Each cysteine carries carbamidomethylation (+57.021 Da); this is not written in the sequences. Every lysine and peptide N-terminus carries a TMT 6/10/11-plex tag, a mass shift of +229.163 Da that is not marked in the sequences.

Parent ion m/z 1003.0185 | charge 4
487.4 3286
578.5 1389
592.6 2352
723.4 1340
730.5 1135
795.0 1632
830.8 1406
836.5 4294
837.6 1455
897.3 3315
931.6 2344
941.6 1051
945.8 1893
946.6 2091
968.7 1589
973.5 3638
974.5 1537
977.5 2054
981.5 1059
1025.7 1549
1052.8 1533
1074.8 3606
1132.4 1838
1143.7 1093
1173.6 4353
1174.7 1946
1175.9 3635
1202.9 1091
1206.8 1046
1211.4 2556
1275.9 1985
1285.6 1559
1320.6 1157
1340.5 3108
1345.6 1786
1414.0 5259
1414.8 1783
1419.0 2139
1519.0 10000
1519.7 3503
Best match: FSQMLHPIFEEASDVIKEEFPNENQVVFAR - 0.90
Modifications: only the fixed ones; Calculated mass: 4008.0497 Da; Mass error: -1.2 ppm; Observed mass: 4008.045 Da; Residues whose order the peaks leave open: F1-M4, P7-I8, V15-I16, K17-E19, P21-R30
Labelled peaks: b6 2+ at 487.4; b8 2+ at 592.6; b4 at 723.4; b10 2+ at 730.5; b11 2+ at 795.0; b12 2+ at 830.8; b5 at 836.5; b5 isotope at 837.6; b19 3+ at 897.3; b14 2+ at 931.6; b20 3+ at 946.6; y14 2+ at 968.7; b6 at 973.5; b6 isotope at 974.5; y16 2+ at 1074.8; y17 2+ at 1132.4; y10 at 1173.6; y10 isotope at 1174.7; y18 2+ at 1175.9; y19 2+ at 1211.4; y20 2+ at 1275.9; y11 at 1320.6; y21 2+ at 1340.5; b19 2+ at 1345.6; y22 2+ at 1414.0; b20 2+ at 1419.0; y24 2+ at 1519.0

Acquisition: The sample was taken from Homo sapiens. Digestion enzyme: trypsin. Mass spectrometer Orbitrap Fusion Lumos, fragmentation CID. Fragments were measured at unit resolution, so match them within 0.5 m/z.